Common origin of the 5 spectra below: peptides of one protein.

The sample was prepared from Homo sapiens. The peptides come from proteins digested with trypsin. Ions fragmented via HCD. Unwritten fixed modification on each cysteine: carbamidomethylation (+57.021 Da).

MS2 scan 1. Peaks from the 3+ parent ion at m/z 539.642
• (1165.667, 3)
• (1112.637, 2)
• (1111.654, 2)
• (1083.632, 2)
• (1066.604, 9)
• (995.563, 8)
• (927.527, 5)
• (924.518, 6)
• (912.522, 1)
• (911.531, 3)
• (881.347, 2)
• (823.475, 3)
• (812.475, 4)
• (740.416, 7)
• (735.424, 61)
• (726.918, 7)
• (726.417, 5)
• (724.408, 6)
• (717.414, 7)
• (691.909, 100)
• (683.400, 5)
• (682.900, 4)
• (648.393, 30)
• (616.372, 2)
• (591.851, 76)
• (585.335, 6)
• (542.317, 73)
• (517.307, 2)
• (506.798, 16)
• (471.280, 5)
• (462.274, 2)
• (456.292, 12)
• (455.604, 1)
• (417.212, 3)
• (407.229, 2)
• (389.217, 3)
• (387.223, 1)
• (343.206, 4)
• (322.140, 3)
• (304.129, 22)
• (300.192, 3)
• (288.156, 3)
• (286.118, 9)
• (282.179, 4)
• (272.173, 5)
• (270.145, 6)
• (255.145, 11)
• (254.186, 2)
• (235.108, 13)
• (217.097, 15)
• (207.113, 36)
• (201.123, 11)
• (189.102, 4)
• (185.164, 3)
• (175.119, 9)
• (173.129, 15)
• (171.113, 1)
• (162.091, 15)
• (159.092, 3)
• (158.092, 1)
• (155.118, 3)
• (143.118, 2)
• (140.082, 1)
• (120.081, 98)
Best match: FSSLVAATVRELAPR (confidence 99%)
Marked peaks: [(120.081, "F immonium"), (143.118, "VA-CO internal"), (158.092, "y1-NH3"), (171.113, "VA internal"), (173.129, "SL-CO internal"), (175.119, "y1"), (201.123, "SL internal"), (207.113, "a2"), (217.097, "b2-H2O"), (235.108, "b2"), (255.145, "y2-NH3"), (270.145, "SSL-H2O internal"), (272.173, "y2"), (282.179, "LAP internal"), (288.156, "SSL internal"), (300.192, "SLV internal"), (304.129, "b3-H2O"), (322.140, "b3"), (343.206, "y3"), (387.223, "SSLV internal"), (417.212, "b4-H2O"), (456.292, "y4"), (462.274, "y8-H2O^2"), (471.280, "y8^2"), (506.798, "y9^2"), (542.317, "y10^2"), (585.335, "y5"), (591.851, "y11^2"), (648.393, "y12^2"), (682.900, "y13-H2O^2"), (683.400, "y13-NH3^2"), (691.909, "y13^2"), (724.408, "y6-NH3"), (726.417, "y14-H2O^2"), (726.918, "y14-NH3^2"), (735.424, "y14^2"), (823.475, "y7-NH3"), (924.518, "y8-NH3"), (995.563, "y9-NH3"), (1066.604, "y10-NH3"), (1083.632, "y10"), (1165.667, "y11-NH3")]

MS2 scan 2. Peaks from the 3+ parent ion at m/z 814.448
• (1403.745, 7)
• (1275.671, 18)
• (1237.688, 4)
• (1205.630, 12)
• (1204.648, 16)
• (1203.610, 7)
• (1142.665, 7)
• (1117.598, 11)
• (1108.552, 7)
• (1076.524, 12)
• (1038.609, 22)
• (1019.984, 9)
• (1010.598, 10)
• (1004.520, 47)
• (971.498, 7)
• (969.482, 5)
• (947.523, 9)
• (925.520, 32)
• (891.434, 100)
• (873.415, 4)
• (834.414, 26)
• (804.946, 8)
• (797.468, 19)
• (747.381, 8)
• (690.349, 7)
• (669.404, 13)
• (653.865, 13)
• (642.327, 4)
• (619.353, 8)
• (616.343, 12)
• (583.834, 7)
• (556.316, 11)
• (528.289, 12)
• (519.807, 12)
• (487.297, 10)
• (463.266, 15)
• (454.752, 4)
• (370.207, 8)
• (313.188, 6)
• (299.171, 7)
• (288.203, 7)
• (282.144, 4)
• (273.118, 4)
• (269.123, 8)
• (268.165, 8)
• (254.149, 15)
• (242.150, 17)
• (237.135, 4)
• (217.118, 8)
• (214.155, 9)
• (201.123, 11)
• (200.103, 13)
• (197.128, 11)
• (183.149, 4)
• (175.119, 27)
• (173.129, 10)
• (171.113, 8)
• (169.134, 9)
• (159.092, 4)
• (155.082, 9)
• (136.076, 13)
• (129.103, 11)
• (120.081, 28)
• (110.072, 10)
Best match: VTRAQLQQIQASLLGSMEQALR (confidence 99%)
Marked peaks: [(171.113, "LG internal"), (173.129, "a2"), (175.119, "y1"), (200.103, "AQ internal"), (201.123, "b2"), (214.155, "QL-CO internal"), (242.150, "QL internal"), (288.203, "y2"), (313.188, "AQL internal"), (370.207, "QLQ internal"), (454.752, "b8-NH3^2"), (463.266, "b8^2"), (487.297, "y4"), (519.807, "b9^2"), (556.316, "b5"), (583.834, "b10^2"), (616.343, "y5"), (619.353, "b11^2"), (653.865, "b12-H2O^2"), (669.404, "b6"), (747.381, "y6"), (797.468, "b7"), (834.414, "y7"), (873.415, "y8-H2O"), (891.434, "y8"), (925.520, "b8"), (1004.520, "y9"), (1038.609, "b9"), (1117.598, "y10"), (1237.688, "b11"), (1275.671, "y12"), (1403.745, "y13")]

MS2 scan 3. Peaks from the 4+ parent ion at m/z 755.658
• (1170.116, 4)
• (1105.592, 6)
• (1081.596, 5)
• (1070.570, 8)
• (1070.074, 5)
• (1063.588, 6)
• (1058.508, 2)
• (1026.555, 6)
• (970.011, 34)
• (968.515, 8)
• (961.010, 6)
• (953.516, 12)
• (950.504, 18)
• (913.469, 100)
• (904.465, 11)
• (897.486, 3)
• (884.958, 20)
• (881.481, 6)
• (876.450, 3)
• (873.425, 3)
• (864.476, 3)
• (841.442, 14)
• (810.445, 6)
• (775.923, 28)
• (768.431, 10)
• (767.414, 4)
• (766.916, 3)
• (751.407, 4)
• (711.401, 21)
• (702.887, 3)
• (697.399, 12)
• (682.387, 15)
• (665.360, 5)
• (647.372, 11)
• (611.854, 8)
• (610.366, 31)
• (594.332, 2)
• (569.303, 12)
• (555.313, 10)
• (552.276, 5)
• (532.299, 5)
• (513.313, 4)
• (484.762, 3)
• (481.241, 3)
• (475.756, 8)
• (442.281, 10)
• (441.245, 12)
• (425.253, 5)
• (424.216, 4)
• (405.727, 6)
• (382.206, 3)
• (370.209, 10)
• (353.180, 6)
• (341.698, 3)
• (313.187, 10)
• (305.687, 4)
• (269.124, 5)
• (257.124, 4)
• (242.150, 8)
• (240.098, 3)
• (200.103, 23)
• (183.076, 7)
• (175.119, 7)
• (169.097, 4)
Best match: AQLQQIQASLLGSMEQALRGQASPAPAVR (confidence 99%)
Marked peaks: [(169.097, "PA internal"), (175.119, "y1"), (183.076, "b2-NH3"), (200.103, "b2"), (242.150, "QL internal"), (257.124, "QQ internal"), (305.687, "y6^2"), (313.187, "b3"), (353.180, "SPAP internal"), (370.209, "QLQ internal"), (424.216, "b4-NH3"), (425.253, "y4-NH3"), (441.245, "b4"), (442.281, "y4"), (513.313, "y5"), (552.276, "b5-NH3"), (555.313, "y11^2"), (569.303, "b5"), (610.366, "y6"), (611.854, "y12^2"), (647.372, "y13^2"), (665.360, "b6-NH3"), (682.387, "b6"), (697.399, "y7"), (702.887, "y14-NH3^2"), (711.401, "y14^2"), (751.407, "precursor-NH3^4"), (766.916, "y15-H2O^2"), (767.414, "y15-NH3^2"), (768.431, "y8"), (775.923, "y15^2"), (810.445, "b7"), (841.442, "y16^2"), (876.450, "y17-NH3^2"), (881.481, "b8"), (884.958, "y17^2"), (904.465, "y18-H2O^2"), (913.469, "y18^2"), (950.504, "b9-H2O"), (953.516, "y10"), (961.010, "y19-H2O^2"), (968.515, "b9"), (970.011, "y19^2"), (1026.555, "y20^2"), (1063.588, "b10-H2O"), (1070.074, "y21^2"), (1070.570, "y21^2 M+1"), (1081.596, "b10"), (1105.592, "y22^2")]

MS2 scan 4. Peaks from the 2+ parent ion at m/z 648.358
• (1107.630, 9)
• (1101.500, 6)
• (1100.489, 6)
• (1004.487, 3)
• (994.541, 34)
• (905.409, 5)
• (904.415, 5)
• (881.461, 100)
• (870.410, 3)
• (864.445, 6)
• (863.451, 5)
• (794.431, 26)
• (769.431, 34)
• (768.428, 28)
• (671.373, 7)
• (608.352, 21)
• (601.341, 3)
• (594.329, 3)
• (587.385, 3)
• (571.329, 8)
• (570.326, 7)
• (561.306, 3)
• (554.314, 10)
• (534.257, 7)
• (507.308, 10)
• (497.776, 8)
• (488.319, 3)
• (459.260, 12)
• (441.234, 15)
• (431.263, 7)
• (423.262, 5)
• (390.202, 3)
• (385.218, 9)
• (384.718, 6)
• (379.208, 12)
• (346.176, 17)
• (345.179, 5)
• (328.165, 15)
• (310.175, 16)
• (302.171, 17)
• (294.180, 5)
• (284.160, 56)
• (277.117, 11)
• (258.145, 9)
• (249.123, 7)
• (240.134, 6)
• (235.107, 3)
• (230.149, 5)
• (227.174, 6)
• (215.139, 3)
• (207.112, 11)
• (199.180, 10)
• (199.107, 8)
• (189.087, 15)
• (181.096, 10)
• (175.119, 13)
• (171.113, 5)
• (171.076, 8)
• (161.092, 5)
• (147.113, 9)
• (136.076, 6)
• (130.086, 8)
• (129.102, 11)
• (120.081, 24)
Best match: STLISWTKGFR (confidence 99%)
Marked peaks: [(120.081, "F immonium"), (161.092, "a2"), (171.076, "b2-H2O"), (175.119, "y1"), (189.087, "b2"), (199.180, "LI-CO internal"), (215.139, "TL internal"), (227.174, "LI internal"), (230.149, "TK internal"), (284.160, "b3-H2O"), (302.171, "b3"), (379.208, "y3"), (441.234, "y7^2"), (459.260, "b8^2"), (497.776, "y8^2"), (507.308, "y4"), (554.314, "y9^2"), (561.306, "b10^2"), (608.352, "y5"), (794.431, "y6"), (863.451, "y7-H2O"), (881.461, "y7"), (994.541, "y8"), (1107.630, "y9")]

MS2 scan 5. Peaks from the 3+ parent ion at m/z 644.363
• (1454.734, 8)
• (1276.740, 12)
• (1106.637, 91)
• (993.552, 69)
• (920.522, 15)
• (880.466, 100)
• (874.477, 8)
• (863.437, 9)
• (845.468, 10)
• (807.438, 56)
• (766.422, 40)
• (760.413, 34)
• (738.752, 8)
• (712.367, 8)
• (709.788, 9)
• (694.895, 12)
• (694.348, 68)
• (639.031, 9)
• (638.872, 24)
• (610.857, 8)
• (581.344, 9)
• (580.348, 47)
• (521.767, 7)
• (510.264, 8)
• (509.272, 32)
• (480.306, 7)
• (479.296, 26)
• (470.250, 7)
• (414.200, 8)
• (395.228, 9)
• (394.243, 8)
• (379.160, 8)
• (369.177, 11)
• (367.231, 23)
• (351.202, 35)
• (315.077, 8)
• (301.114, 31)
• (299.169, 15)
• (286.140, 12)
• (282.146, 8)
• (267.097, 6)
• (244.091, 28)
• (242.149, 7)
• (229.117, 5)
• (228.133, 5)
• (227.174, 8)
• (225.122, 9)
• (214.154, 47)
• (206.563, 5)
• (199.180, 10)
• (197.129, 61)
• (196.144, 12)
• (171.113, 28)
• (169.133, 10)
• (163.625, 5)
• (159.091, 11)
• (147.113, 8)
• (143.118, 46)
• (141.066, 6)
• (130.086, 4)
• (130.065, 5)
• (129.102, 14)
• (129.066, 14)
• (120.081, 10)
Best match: QLGLDQGILLNWTKGFK (confidence 99%)
Marked peaks: [(120.081, "F immonium"), (129.102, "y1-H2O"), (130.086, "y1-NH3"), (143.118, "LG-CO internal"), (147.113, "y1"), (159.091, "W immonium"), (171.113, "LG internal"), (199.180, "IL-CO internal"), (214.154, "a2"), (225.122, "b2-NH3"), (227.174, "IL internal"), (228.133, "LN internal"), (229.117, "LD internal"), (242.149, "b2"), (244.091, "DQ internal"), (282.146, "b3-NH3"), (286.140, "GLD internal"), (299.169, "b3"), (301.114, "DQG internal"), (351.202, "y3"), (394.243, "b4-H2O"), (395.228, "b4-NH3"), (414.200, "GLDQ internal"), (479.296, "y4"), (509.272, "b5-H2O"), (580.348, "y5"), (638.872, "y11^2"), (694.348, "b7-H2O"), (712.367, "b7"), (760.413, "y13^2"), (766.422, "y6"), (807.438, "b8-H2O"), (845.468, "y15^2"), (863.437, "y7-NH3"), (880.466, "y7"), (920.522, "b9-H2O"), (993.552, "y8"), (1106.637, "y9"), (1276.740, "y11")]

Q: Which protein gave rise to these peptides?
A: Hexokinase-3 (HK3, P52790).

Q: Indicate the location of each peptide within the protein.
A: VTRAQLQQIQASLLGSMEQALR (42-63), AQLQQIQASLLGSMEQALRGQASPAPAVR (45-73), STLISWTKGFR (179-189), QLGLDQGILLNWTKGFK (614-630), FSSLVAATVRELAPR (877-891).

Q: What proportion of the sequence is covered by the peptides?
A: Covered residues: 75/923 (8%).